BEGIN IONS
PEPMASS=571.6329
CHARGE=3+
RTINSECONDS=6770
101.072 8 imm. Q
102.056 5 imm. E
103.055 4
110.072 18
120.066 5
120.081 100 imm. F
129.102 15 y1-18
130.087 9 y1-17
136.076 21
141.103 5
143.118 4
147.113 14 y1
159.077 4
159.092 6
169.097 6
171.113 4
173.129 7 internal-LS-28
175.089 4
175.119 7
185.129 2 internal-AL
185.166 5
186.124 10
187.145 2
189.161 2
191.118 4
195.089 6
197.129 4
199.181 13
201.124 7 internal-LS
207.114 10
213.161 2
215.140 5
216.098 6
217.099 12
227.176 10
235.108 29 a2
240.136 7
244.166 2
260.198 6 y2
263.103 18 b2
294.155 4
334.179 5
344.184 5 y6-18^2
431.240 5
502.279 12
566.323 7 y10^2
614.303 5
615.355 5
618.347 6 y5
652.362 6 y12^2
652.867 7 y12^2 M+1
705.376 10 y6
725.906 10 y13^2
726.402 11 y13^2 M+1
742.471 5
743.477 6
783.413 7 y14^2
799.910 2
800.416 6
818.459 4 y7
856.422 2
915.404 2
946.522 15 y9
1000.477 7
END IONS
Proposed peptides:
* FDFTAK(+57.02)GALSTQEIK - 75%
Measured neutral mass: 1711.877 Da

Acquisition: Automated in-StageTip (PreOmics iST) lysis, reduction and alkylation at 95 °C, trypsin/LysC digestion; eukaryotic peptides fractionated into 8 high-pH reversed-phase fractions; nanoLC on uPAC micropillar columns, label-free DDA on Q Exactive HF-X. The sample: organism: Gallus gallus; fraction: high-pH fraction 7. Peptides were produced with trypsin as the protease. For these spectra the fragmentation method was HCD.